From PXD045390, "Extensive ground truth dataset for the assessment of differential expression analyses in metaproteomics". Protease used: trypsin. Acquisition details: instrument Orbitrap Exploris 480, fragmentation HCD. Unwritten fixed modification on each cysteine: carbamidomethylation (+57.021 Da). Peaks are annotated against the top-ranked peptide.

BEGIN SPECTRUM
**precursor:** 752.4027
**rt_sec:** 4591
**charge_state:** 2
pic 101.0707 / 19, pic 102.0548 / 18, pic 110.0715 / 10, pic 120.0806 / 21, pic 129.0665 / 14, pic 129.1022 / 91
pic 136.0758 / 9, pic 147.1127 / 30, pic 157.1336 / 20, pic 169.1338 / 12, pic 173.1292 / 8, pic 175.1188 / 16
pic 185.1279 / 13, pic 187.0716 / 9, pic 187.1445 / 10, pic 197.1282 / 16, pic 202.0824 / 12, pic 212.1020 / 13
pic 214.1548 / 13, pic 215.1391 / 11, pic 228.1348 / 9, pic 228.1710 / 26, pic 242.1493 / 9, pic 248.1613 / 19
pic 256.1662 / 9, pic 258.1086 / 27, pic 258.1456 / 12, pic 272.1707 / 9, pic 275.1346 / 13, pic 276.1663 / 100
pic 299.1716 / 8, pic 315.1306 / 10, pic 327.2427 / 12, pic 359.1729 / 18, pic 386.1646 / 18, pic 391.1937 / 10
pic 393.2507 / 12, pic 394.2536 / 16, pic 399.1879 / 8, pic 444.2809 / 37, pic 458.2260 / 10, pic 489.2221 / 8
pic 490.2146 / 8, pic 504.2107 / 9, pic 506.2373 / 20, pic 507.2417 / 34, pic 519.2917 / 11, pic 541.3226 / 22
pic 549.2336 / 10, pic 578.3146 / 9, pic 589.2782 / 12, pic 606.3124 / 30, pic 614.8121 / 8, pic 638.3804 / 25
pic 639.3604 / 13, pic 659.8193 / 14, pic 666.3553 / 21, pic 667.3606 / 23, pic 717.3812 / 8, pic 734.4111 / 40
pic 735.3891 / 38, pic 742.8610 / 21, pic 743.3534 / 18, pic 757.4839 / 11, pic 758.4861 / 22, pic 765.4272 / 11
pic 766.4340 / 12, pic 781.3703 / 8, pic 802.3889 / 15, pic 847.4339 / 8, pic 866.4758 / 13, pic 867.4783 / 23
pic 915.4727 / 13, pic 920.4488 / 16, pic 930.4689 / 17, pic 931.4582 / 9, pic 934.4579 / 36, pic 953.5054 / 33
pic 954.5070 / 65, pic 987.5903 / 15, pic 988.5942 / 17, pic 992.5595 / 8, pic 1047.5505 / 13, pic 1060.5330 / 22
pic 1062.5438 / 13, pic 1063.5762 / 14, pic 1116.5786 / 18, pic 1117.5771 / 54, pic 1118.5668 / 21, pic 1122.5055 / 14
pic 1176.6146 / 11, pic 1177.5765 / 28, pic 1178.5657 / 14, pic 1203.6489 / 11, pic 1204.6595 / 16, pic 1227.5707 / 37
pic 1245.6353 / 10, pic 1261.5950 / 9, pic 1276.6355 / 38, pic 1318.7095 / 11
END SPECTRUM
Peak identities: 102.0548 -> immonium E, 120.0806 -> immonium F, 129.1022 -> y1-H2O, 147.1127 -> y1, 228.1710 -> b2, 248.1613 -> y2, 327.2427 -> b3, 444.2809 -> y4, 802.3889 -> y7, 915.4727 -> y8, 1060.5330 -> b9, 1062.5438 -> y9, 1177.5765 -> y10, 1276.6355 -> y11
Peptide call: VKVDFLENDPVTK
Estimated confidence: 0.90
Not ruled out: nothing close
Formula: C68H110N16O22; Precursor error: -4.8 ppm; Share of listed intensity explained: 20%; Measured neutral mass: 1502.791 Da; Stretches of unproven order: V1-K2, E7-D9, P10-V11